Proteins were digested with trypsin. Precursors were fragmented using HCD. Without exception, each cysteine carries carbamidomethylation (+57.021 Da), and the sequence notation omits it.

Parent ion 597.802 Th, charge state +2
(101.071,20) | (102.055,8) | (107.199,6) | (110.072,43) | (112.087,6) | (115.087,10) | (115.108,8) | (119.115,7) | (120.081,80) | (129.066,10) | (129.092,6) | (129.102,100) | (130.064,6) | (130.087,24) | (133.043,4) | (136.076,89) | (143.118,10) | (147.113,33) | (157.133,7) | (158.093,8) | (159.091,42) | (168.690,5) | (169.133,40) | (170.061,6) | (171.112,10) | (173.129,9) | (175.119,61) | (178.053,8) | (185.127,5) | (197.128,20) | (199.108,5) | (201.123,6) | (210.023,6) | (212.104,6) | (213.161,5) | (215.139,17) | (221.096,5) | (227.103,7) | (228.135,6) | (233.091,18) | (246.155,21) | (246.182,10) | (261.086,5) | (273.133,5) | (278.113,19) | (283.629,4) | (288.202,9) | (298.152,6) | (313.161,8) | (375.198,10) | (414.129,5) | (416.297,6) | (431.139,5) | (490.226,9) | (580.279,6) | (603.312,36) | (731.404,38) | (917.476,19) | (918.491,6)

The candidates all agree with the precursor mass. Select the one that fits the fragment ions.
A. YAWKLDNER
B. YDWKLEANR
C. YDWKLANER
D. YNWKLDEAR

Answer D: YNWKLDEAR. Matching b and y ions: 1 for A, 1 for B, 1 for C and 8 for D.

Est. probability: 0.99
Fragment annotation:
102.055: E immonium
112.087: R-NH3 immonium
136.076: Y immonium
158.093: y1-NH3
159.091: W immonium
175.119: y1
246.155: y2
261.086: b2-NH3
278.113: b2
375.198: y3
490.226: y4
603.312: y5
731.404: y6
917.476: y7